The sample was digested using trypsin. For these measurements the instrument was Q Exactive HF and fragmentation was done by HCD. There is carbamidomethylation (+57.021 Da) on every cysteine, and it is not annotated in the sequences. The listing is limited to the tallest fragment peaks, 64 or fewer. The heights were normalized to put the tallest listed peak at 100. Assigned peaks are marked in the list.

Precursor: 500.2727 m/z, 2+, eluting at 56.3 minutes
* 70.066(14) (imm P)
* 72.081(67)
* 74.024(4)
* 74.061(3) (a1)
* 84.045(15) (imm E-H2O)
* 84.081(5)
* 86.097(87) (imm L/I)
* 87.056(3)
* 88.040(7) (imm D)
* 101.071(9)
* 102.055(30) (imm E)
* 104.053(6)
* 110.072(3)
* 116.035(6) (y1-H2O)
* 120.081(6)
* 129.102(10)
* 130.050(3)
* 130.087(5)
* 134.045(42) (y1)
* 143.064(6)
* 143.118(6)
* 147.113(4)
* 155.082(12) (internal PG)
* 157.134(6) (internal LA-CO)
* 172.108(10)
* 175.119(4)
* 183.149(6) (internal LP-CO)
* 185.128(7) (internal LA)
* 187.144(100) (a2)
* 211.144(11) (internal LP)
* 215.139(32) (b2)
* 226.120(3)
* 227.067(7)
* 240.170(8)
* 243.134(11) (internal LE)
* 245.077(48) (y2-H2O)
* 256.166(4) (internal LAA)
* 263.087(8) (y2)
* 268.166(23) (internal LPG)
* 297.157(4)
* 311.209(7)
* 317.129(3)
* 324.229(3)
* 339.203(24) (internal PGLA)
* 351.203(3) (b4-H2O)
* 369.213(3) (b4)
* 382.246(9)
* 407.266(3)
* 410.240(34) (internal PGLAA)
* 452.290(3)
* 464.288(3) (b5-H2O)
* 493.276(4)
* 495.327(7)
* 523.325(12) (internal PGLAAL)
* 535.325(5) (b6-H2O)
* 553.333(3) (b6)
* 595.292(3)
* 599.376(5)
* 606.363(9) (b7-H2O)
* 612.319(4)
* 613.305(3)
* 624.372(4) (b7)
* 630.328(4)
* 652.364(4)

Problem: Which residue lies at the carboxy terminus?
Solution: It is aspartate (D).

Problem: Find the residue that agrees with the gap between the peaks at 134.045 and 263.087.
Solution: Measured gap 129.042 versus residue mass 129.043: a match to glutamate (E).

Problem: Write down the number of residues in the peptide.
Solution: Peptide length = 10 residues.

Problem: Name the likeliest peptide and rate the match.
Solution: TLPGLAALED
Match confidence: secure, 99%
Other candidates: -